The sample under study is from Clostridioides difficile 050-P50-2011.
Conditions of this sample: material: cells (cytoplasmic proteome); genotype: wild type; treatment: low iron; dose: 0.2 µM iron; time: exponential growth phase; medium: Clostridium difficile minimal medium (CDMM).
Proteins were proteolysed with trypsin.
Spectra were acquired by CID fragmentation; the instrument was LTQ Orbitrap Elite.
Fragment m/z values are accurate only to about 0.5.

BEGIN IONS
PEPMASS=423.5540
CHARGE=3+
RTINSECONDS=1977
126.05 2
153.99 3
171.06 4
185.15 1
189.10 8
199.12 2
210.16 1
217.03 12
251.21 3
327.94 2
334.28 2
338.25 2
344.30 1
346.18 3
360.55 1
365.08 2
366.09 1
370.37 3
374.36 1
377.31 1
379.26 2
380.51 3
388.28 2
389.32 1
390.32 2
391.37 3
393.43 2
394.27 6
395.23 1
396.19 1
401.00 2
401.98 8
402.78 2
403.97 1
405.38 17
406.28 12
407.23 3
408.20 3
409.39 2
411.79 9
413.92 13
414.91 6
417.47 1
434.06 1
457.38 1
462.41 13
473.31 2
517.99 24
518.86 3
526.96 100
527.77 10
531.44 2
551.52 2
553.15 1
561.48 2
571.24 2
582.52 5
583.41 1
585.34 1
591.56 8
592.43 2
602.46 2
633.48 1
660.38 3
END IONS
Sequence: SEELAHEVINK
ID confidence: confident
Mods: none; Calculated mass: 1267.6408 Da; Error: -0.5 ppm; Protein's organism: Clostridioides difficile; Precursor neutral mass: 1267.640 Da
Peaks accounted for:
y9^2: 526.96
y9-18^2: 517.99
y8^2: 462.41
b2: 217.03
a2: 189.10
y10^2: 591.56
y6^2: 370.37
b3: 346.18
y5: 602.46